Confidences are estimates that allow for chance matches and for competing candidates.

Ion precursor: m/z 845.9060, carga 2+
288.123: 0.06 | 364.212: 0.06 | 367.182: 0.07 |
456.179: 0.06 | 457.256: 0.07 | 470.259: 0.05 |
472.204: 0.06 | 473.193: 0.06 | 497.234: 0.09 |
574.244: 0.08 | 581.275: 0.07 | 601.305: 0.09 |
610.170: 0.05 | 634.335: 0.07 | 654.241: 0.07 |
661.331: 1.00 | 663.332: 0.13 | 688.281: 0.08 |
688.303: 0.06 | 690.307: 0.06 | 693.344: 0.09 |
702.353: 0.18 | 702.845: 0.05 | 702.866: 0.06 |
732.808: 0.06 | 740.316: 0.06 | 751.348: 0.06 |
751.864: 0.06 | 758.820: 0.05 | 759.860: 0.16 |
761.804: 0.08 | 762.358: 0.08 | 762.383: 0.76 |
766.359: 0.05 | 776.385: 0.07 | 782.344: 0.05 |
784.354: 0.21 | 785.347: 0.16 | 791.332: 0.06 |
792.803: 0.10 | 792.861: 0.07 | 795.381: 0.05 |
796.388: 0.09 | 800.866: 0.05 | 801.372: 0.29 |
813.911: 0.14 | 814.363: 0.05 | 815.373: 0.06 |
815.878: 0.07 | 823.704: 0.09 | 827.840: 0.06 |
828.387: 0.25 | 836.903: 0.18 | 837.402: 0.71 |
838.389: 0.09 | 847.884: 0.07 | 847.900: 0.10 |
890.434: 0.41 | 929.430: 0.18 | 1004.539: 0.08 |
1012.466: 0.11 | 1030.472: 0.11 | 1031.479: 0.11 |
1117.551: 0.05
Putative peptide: none found
Precursor neutral mass: 1689.797 Da

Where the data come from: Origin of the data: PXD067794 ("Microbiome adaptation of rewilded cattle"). Derived from Bos taurus. Protein cleavage by trypsin. Which instrument? timsTOF Pro.